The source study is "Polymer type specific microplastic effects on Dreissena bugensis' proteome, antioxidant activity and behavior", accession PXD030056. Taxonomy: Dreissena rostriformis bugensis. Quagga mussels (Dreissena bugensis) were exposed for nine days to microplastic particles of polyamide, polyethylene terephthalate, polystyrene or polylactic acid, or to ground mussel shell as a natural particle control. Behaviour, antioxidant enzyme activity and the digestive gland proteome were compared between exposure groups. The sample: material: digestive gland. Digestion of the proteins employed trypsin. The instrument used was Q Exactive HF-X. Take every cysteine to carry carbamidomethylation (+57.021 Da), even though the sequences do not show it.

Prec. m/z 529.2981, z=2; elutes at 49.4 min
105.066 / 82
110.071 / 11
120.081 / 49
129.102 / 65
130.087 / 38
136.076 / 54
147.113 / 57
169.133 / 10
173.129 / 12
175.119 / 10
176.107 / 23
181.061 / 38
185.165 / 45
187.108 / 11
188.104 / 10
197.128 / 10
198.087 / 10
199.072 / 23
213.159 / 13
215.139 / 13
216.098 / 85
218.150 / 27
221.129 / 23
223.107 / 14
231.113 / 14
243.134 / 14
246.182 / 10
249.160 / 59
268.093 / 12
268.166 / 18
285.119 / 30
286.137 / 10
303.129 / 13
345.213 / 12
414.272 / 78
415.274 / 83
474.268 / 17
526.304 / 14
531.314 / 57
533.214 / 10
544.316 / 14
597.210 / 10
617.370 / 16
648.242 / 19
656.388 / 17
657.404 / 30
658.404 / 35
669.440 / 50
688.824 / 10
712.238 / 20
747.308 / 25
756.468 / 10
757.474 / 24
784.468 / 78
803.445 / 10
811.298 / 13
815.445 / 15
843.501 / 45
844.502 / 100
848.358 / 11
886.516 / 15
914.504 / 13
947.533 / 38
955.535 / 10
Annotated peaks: y1 +K (147.113) | y2 +A (218.150) | y4 +PV (414.272) | b2 +SQ (216.098) | b3 +S (303.129) | y1-H2O (129.102) | y1-NH3 (130.087) | b2-H2O (198.087) | b2-NH3 (199.072) | b3-H2O (285.119) | a2 (188.104) | PVA internal (268.166)
Likeliest peptide: SQSVIEPVAK, 0.99
Formula: C46H80N12O16 | Monoisotopic mass: 1056.5815 Da | Error: +0.1 ppm | Matched intensity: 25% | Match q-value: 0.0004 | Neutral mass: 1056.582 Da | Order not shown by the fragments: S1-Q2, V4-E6, P7-V8